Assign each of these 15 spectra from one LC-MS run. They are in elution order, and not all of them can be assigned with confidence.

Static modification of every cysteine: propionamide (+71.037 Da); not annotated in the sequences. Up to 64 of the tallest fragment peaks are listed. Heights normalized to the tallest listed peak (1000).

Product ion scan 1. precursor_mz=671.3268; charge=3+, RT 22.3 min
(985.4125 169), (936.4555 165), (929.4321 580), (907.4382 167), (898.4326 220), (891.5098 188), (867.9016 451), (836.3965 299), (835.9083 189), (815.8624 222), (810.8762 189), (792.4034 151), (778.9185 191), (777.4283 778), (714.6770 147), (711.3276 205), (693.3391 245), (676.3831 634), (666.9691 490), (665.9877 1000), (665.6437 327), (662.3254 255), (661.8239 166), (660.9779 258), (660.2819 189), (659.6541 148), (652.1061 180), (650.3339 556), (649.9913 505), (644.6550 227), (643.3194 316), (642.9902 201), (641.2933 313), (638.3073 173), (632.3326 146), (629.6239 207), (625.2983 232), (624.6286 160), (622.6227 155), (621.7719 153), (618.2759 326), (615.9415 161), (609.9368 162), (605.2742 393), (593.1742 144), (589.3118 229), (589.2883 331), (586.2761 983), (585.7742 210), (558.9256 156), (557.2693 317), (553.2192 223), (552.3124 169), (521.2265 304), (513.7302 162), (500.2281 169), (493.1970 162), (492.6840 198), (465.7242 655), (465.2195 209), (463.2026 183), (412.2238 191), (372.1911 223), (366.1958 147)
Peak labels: no ion series assigned
First choice: unidentified
Precursor neutral mass: 2010.959 Da

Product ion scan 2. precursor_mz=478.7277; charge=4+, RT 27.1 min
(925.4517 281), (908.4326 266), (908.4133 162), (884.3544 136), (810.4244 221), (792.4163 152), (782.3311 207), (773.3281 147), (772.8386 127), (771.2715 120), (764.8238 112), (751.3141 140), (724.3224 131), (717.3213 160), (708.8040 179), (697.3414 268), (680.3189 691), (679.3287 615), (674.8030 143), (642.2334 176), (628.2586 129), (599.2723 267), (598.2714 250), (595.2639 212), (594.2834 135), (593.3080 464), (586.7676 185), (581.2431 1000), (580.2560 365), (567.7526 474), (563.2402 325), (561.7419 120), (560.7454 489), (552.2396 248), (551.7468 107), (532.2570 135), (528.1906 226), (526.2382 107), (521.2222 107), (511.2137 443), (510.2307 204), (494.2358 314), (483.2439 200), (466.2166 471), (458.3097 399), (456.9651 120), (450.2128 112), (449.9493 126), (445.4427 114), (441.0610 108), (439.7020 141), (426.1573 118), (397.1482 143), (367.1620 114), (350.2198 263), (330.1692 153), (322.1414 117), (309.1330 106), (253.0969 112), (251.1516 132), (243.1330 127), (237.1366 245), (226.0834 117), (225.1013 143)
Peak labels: y4+ 483.2439; y5+ 598.2714; y6+ 697.3414; y7+ 810.4244; y8+ 925.4517; y13++ 717.3213; b2+ 237.1366; b3+ 350.2198; b5+ 593.3080; b10++ 551.7468; y4-NH3+ 466.2166; y5-H2O+ 580.2560; y5-NH3+ 581.2431; y6-H2O+ 679.3287; y6-NH3+ 680.3189; y7-H2O+ 792.4163; y13-NH3++ 708.8040; y14-H2O++ 772.8386; y14-NH3++ 773.3281; b11-H2O++ 599.2723; internal LE 243.1330; internal HL 251.1516; internal GNH 309.1330; internal HLEN 494.2358
First choice: VHLENMGS(-h2o)HDIVDGNHR
Certainty: moderate, 75%
Alternative assignments: VHLENMGSHDIVD(-h2o)GNHR, very weak, 10%
Precursor neutral mass: 1910.882 Da

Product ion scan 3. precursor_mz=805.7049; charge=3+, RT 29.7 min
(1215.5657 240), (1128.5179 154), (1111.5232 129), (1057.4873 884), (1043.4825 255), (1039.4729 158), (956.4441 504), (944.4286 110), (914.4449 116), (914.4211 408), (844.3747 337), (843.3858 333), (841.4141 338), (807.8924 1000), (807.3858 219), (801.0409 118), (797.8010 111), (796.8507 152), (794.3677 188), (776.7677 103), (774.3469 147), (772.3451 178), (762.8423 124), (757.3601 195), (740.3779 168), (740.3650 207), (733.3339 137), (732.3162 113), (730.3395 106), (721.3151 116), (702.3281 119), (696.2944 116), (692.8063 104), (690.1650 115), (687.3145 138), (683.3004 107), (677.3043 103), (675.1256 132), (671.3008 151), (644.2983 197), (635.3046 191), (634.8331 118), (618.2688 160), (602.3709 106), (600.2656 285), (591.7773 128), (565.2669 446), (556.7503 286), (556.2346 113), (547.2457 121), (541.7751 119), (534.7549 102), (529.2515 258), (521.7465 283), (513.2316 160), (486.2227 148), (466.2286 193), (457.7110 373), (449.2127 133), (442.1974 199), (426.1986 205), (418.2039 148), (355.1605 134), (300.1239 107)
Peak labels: y8+ 740.3650; y9+ 841.4141; y10+ 956.4441; y11+ 1057.4873; y11++ 529.2515; y12+ 1128.5179; y13+ 1215.5657; y15++ 687.3145; b4+ 426.1986; b5+ 513.2316; b6+ 600.2656; b8+ 772.3451; b9+ 843.3858; b10+ 914.4211; y11-H2O+ 1039.4729; b7-H2O+ 683.3004; b12-H2O+ 1111.5232; internal PEQ 355.1605
First choice: APEQSSTAAAQSASATDTAT(-h2o)PGAADR
Certainty: weak, 50%
Alternative assignments: APEQSSTAAAQSASATDTATPGAAD(-h2o)R, very weak, 30%
Precursor neutral mass: 2414.093 Da

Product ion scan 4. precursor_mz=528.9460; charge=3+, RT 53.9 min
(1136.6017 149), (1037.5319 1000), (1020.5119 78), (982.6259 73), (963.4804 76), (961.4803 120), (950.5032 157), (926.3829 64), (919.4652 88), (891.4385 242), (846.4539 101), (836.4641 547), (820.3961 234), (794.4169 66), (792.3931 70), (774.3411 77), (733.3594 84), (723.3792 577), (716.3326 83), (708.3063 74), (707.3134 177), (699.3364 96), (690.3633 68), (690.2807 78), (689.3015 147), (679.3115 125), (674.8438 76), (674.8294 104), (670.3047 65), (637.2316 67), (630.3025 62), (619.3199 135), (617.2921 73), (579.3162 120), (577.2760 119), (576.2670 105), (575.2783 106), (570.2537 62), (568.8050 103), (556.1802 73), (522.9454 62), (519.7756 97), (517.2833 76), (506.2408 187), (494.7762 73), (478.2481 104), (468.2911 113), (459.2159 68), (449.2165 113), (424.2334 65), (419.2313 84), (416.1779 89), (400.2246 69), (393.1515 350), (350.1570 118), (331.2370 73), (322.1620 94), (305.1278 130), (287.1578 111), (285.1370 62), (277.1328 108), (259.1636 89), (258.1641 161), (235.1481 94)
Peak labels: y3+ 331.2370; y4+ 468.2911; y7+ 723.3792; y8+ 836.4641; y9+ 950.5032; y10+ 1037.5319; y11+ 1136.6017; y11++ 568.8050; b3+ 449.2165; y10-NH3+ 1020.5119; internal DGT(-h2o)H 393.1515
First choice: VWYVSNIDGT(-h2o)HIAK
Certainty: weak, 55%
Alternative assignments: VWYVSNID(-h2o)GTHIAK, very weak, 35%
Precursor neutral mass: 1583.816 Da

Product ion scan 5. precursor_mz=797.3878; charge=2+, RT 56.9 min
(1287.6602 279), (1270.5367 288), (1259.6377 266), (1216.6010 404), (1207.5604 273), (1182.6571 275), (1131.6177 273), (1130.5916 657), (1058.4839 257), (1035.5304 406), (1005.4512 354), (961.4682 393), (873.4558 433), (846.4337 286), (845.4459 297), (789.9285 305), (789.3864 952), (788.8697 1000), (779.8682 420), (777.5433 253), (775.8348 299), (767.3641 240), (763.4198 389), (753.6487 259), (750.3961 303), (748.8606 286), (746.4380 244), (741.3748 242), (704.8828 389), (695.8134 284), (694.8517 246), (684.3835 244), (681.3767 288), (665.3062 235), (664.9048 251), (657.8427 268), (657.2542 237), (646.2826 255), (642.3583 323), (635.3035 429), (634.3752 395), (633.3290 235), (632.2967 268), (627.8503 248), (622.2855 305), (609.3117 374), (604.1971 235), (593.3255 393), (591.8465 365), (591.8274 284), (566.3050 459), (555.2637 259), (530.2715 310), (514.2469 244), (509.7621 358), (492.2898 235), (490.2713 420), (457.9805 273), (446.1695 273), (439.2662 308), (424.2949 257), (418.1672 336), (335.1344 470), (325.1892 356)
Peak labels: y7+ 750.3961; y10+ 1035.5304; y12+ 1259.6377; b3+ 335.1344; b4+ 446.1695; b6+ 646.2826; y11-H2O+ 1130.5916; p-NH3++ 788.8697
First choice: NGYE(-h2o)LSPTAAANFTR
Certainty: very weak, 20%
Alternative assignments: NGYELSPT(-h2o)AAANFTR, very weak, 5%; NGYELS(-h2o)PTAAANFTR, very weak, 5%
Precursor neutral mass: 1592.761 Da

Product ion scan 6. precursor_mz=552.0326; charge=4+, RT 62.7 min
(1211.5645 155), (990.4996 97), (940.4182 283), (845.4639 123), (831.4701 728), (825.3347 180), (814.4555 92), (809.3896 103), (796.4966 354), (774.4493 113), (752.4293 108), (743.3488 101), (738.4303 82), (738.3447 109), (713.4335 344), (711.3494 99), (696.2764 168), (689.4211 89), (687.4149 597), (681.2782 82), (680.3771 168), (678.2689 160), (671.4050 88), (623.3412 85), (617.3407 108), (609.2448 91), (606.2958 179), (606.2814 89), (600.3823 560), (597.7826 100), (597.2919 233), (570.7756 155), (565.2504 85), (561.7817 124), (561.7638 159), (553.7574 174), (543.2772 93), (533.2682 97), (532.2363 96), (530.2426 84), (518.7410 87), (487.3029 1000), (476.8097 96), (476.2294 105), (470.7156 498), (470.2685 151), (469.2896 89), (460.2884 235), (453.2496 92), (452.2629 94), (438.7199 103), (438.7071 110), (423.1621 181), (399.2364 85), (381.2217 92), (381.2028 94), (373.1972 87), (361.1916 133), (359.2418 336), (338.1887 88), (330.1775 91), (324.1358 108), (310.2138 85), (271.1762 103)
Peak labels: y3+ 359.2418; y4+ 487.3029; y5+ 600.3823; y6+ 687.4149; y7+ 774.4493; y8+ 831.4701; b8+ 940.4182; b8++ 470.7156; b10++ 570.7756; b11+ 1211.5645; b11++ 606.2958; y2-NH3+ 271.1762; y4-H2O+ 469.2896; y4-NH3+ 470.2685; y8-NH3+ 814.4555; b4-H2O+ 476.2294; b9-NH3++ 518.7410; b10-H2O++ 561.7638; b11-H2O++ 597.2919; b11-NH3++ 597.7826
First choice: (fo)-KHEALMSDLSAYGSSIQALR
Certainty: very weak, 20%
Alternative assignments: KHEALMS(fo)DLSAYGSSIQALR, very weak, 10%
Precursor neutral mass: 2204.101 Da

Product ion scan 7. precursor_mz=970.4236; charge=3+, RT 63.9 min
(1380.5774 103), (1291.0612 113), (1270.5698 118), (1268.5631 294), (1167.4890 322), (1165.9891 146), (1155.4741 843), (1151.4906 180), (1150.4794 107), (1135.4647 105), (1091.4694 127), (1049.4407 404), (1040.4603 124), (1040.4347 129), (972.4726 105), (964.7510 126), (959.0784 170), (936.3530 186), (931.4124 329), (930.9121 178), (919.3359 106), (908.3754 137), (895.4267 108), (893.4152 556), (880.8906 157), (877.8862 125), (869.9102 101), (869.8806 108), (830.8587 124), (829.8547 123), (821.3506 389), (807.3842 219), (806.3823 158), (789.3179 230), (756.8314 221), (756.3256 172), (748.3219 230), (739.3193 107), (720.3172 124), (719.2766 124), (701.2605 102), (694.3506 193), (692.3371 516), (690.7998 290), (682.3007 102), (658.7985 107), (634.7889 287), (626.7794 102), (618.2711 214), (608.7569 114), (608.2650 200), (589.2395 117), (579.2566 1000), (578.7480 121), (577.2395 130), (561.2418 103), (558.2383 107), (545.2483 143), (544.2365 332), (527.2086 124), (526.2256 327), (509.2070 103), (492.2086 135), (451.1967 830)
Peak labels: y8+ 1040.4603; y9+ 1155.4741; y10+ 1268.5631; y10++ 634.7889; y12++ 756.3256; y13++ 829.8547; y15++ 930.9121; y21++ 1291.0612; b5+ 544.2365; b7+ 789.3179; b8+ 936.3530; b9+ 1049.4407; b10+ 1150.4794; y4-H2O+ 545.2483; y11-NH3++ 690.7998; y13-NH3++ 821.3506; b5-H2O+ 526.2256; b5-NH3+ 527.2086; b6-NH3+ 701.2605; b8-NH3+ 919.3359; b12-H2O+ 1380.5774; p-NH3+++ 964.7510; internal TFNE 492.2086; y12++ isotope 756.8314; y15++ isotope 931.4124
First choice: EAQNTCAM(ox)LTTFNEIDM(diox)SNIQEMR
Certainty: very weak, 20%
Alternative assignments: EAQNTCAM(ox)LTTFNEIDMSNIQEM(diox)R, very weak, 15%
Precursor neutral mass: 2908.249 Da

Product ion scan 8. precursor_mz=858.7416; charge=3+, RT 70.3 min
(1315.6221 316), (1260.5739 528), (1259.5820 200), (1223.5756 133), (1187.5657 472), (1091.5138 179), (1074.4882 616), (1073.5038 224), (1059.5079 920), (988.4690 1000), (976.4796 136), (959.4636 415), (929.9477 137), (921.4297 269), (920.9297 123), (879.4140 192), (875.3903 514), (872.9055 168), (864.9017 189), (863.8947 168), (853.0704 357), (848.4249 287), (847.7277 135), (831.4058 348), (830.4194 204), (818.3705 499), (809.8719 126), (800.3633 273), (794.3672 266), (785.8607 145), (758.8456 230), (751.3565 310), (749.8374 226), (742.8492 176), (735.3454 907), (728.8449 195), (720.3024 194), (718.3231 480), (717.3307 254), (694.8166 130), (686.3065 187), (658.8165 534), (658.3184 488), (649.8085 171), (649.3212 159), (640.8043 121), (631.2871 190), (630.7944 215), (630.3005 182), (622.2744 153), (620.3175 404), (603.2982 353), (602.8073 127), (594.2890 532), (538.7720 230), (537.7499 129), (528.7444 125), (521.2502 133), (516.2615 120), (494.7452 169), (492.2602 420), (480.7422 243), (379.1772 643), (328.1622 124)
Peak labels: no ion series assigned
First choice: unknown
Precursor neutral mass: 2573.203 Da

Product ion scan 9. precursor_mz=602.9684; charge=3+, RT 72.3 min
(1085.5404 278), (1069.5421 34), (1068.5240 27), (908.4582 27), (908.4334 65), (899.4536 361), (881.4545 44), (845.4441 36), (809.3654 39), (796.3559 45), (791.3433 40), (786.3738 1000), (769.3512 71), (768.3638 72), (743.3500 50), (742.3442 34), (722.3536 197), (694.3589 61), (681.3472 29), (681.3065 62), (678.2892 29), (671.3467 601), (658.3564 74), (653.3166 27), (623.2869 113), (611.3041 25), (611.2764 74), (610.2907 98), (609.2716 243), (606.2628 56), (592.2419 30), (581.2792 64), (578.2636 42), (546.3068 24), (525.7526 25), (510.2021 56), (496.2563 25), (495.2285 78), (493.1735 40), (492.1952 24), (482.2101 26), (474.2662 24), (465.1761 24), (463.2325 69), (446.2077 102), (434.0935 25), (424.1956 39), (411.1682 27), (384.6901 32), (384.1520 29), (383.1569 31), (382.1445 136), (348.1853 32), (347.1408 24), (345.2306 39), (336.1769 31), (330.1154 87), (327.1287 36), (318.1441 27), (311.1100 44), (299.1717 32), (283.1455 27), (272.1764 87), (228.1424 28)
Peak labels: y4+ 474.2662; y7+ 671.3467; y7++ 336.1769; y8+ 786.3738; y9+ 899.4536; y10+ 1085.5404; y12++ 681.3472; b3+ 299.1717; b4+ 446.2077; b5+ 609.2716; b6+ 722.3536; b7+ 908.4334; y8-H2O+ 768.3638; y8-NH3+ 769.3512; y8-H2O++ 384.6901; y9-H2O+ 881.4545; b5-NH3+ 592.2419; b6-CH4SO+ 658.3564; a5+ 581.2792; a6+ 694.3589; internal GT(-h2o)GE 327.1287; internal QAM(ox) 347.1408; internal AM(ox)Y 382.1445; internal YIW 463.2325; internal AM(ox)YI 495.2285; internal QAM(ox)Y 510.2021
First choice: VQAM(ox)YIWIDGT(-h2o)GEGLR
Certainty: moderate, 80%
Alternative assignments: VQAM(ox)YIWIDGTGE(-h2o)GLR, very weak, 5%
Precursor neutral mass: 1805.883 Da

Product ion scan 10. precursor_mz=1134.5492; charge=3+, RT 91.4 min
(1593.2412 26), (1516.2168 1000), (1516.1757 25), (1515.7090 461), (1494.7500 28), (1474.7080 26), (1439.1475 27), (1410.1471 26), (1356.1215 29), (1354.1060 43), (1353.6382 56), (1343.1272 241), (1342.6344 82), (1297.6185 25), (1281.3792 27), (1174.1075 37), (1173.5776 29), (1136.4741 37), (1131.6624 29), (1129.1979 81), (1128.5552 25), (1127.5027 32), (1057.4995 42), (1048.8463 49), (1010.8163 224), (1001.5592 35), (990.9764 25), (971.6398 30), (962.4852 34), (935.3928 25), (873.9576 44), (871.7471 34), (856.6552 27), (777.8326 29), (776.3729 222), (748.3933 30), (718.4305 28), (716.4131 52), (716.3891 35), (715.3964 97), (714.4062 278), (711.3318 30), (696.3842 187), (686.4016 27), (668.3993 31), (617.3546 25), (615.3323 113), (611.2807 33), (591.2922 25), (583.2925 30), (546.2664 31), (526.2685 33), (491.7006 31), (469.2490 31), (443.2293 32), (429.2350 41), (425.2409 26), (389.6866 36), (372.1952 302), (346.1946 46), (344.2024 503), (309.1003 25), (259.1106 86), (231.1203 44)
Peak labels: y10+ 1127.5027; y19++ 1057.4995; y24++ 1353.6382; y25++ 1410.1471; y28++ 1515.7090; y28+++ 1010.8163; b2+ 259.1106; b3+ 372.1952; b4+ 469.2490; b5+ 526.2685; b6+ 583.2925; b7+ 696.3842; b22++ 1173.5776; y4-H2O+ 443.2293; y5-NH3+ 591.2922; a2+ 231.1203; a3+ 344.2024; p-H2O+++ 1128.5552; y28++ isotope 1516.2168
First choice: (fo)-MVIPGGIDVNTYLQKPSQGM(ox)TAADDFFQGTR
Certainty: very weak, 35%
Precursor neutral mass: 3400.626 Da

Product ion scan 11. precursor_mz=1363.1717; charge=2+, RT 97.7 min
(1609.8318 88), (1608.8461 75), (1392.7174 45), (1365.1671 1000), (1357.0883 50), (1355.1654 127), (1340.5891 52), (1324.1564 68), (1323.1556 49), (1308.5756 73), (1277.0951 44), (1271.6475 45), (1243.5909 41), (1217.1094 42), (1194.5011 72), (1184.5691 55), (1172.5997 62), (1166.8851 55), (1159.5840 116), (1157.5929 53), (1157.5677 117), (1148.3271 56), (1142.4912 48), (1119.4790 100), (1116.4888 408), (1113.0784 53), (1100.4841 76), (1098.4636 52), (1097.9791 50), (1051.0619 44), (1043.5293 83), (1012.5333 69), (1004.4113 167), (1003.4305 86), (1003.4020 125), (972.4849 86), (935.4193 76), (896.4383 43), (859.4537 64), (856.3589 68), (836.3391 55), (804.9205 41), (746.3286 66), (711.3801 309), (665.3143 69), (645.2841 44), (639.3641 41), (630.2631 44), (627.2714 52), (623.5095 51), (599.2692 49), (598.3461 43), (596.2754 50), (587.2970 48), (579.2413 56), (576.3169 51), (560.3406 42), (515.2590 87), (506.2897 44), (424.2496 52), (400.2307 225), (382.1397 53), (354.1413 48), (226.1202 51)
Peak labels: y3+ 400.2307; y4+ 515.2590; y6+ 711.3801; y8+ 972.4849; y9+ 1043.5293; y10+ 1157.5677; y14+ 1608.8461; y14++ 804.9205; b3+ 382.1397; b8+ 1003.4020; b9+ 1116.4888; b7-H2O+ 856.3589; b9-H2O+ 1098.4636; a3+ 354.1413; b8+ isotope 1004.4113
First choice: MYSYVTEELPQLINANFPVDPQR picked at isotope +1
Certainty: strong, 85%
Calculated mass: 2723.3265 Da
Precursor neutral mass: 2724.329 Da (M+1 peak)

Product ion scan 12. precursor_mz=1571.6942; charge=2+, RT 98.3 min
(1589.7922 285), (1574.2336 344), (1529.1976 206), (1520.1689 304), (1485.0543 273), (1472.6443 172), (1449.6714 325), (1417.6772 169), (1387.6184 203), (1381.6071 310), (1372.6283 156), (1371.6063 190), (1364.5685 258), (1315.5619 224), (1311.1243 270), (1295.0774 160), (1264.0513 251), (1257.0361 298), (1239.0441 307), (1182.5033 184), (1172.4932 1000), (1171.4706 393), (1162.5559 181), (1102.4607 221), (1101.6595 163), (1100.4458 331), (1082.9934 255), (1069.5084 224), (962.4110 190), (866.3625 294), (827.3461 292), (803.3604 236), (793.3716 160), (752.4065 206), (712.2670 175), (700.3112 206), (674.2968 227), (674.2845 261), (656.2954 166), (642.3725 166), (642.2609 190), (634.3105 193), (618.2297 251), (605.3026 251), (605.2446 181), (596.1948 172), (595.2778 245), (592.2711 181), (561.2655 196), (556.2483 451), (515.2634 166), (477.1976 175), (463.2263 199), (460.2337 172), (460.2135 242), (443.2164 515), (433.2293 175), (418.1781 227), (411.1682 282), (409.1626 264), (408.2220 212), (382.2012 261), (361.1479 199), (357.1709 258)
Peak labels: y3+ 382.2012; y4+ 556.2483; b3+ 361.1479; b4+ 460.2135; b7+ 866.3625; b9+ 1100.4458; b10+ 1171.4706; b6-H2O+ 674.2968
First choice: SSWVMTCAYAPSGNFVACGGLDNICSIY
Certainty: moderate, 80%
Precursor neutral mass: 3141.374 Da

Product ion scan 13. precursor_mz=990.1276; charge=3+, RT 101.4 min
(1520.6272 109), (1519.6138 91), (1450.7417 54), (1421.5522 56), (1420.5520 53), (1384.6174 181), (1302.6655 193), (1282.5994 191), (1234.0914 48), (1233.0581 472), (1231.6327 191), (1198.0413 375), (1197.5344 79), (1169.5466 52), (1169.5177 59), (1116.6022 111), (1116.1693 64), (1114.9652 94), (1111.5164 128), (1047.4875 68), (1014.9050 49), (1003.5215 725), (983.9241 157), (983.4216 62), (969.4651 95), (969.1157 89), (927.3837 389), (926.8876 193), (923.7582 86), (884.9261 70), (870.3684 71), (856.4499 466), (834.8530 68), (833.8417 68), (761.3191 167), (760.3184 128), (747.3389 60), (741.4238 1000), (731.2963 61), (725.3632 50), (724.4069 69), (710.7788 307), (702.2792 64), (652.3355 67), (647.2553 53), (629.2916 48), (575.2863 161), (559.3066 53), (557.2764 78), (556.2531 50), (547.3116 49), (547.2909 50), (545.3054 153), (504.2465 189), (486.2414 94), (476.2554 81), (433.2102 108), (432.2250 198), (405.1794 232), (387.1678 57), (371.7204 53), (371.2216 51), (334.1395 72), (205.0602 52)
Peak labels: y3+ 432.2250; y4+ 545.3054; y6+ 741.4238; y6++ 371.2216; y7+ 856.4499; y8+ 1003.5215; y9+ 1116.6022; y10+ 1231.6327; y11+ 1302.6655; y12++ 725.3632; y18++ 1111.5164; y20++ 1197.5344; y21++ 1233.0581; y22++ 1282.5994; y24++ 1384.6174; b4+ 405.1794; b5+ 504.2465; b6+ 575.2863; b8+ 747.3389; b13+ 1420.5520; b14+ 1519.6138; y6-NH3+ 724.4069; b4-H2O+ 387.1678; b5-H2O+ 486.2414; b6-H2O+ 557.2764; a5+ 476.2554; a6+ 547.2909; internal FAD 334.1395; internal VFAD 433.2102; b13+ isotope 1421.5522; b14+ isotope 1520.6272
First choice: TVGM(ox)VAGDEETYEVFADLFDPVIQER with a sodium ion in place of a proton (+21.982 Da) (unlocalised)
Certainty: strong, 90%
Precursor neutral mass: 2967.361 Da

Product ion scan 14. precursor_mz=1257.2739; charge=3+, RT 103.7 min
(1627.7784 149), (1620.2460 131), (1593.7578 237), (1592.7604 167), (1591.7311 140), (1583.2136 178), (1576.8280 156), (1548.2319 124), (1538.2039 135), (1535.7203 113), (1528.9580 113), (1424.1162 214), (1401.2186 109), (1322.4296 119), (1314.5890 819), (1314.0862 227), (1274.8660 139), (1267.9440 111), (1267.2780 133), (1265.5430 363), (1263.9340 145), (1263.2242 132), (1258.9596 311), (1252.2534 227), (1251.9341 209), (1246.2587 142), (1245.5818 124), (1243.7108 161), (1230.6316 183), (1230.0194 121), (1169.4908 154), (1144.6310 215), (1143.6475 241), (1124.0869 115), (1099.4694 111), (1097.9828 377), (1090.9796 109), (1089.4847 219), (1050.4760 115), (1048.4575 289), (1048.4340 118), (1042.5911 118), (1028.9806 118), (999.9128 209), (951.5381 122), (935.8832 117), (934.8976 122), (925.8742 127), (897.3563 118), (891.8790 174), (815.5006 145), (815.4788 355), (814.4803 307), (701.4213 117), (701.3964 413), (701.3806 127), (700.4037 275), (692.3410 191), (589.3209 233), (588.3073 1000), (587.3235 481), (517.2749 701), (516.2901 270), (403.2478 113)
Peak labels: y4+ 517.2749; y5+ 588.3073; y6+ 701.3964; y7+ 814.4803; y9+ 1042.5911; y10+ 1143.6475; y17++ 951.5381; b15++ 934.8976; b17++ 1048.4575; b18++ 1097.9828; b22++ 1314.0862; b27++ 1591.7311; b15-H2O++ 925.8742; b18-NH3++ 1089.4847; b27-NH3++ 1583.2136
First choice: EIYCHM(ox)TCATDTNNIQVVFDAVTDIIIANNLR(cit)
Certainty: weak, 50%
Alternative assignments: EIYCHM(ox)TCATDTNNIQVVFDAVTDIIIANN(deam)LR, very weak, 20%; EIYCHM(ox)TCATDTNNIQVVFDAVTDIIIAN(deam)NLR, very weak, 20%
Precursor neutral mass: 3768.800 Da

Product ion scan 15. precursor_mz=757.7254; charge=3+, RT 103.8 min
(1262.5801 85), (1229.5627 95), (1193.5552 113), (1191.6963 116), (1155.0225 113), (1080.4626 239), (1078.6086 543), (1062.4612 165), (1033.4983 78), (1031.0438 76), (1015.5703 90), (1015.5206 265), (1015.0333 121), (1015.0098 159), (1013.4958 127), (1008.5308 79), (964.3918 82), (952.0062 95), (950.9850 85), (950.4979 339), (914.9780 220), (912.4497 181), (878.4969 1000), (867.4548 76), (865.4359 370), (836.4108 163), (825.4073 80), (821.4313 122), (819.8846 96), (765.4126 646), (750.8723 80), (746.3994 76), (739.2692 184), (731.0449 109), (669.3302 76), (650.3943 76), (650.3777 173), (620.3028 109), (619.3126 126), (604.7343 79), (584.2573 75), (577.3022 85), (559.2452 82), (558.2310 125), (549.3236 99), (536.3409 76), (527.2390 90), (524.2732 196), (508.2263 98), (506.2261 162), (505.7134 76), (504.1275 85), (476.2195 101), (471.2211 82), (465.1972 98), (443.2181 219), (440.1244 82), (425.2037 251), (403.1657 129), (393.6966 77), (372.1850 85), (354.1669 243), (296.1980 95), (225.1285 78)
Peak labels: y4+ 536.3409; y5+ 650.3943; y6+ 765.4126; y7+ 878.4969; y9+ 1078.6086; y10+ 1191.6963; y14++ 865.4359; y15++ 914.9780; y16++ 950.4979; y17++ 1015.0098; b4+ 443.2181; b9+ 1080.4626; b10+ 1193.5552; b3-H2O+ 354.1669; b4-H2O+ 425.2037; b5-H2O+ 524.2732; b9-H2O+ 1062.4612; b11-H2O+ 1262.5801; internal LDNY 506.2261
First choice: ELEAVCQDVLSLLDNYLIK plus a sodium ion in place of a proton (+21.982 Da), site not determined
Certainty: strong, 90%
Precursor neutral mass: 2270.154 Da

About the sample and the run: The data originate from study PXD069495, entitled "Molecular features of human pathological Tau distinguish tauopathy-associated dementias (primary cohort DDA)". The specimen is from Homo sapiens. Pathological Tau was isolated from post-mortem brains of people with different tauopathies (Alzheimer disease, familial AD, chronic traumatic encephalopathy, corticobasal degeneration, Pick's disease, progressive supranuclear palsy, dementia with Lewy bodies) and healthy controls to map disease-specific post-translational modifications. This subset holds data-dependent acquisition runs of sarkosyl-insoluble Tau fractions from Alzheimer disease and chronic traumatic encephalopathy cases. Cortex homogenised, sarkosyl-insoluble fraction isolated by ultracentrifugation, FASP trypsin digestion with acrylamide alkylation, C18 desalting; nanoElute C18 90 min gradient on timsTOF Pro in DDA-PASEF mode. The sample: material: cerebral cortex; clinical group: chronic traumatic encephalopathy; extract: sarkosyl-insoluble fraction. The sample was digested using trypsin. The measurements were made on timsTOF Pro.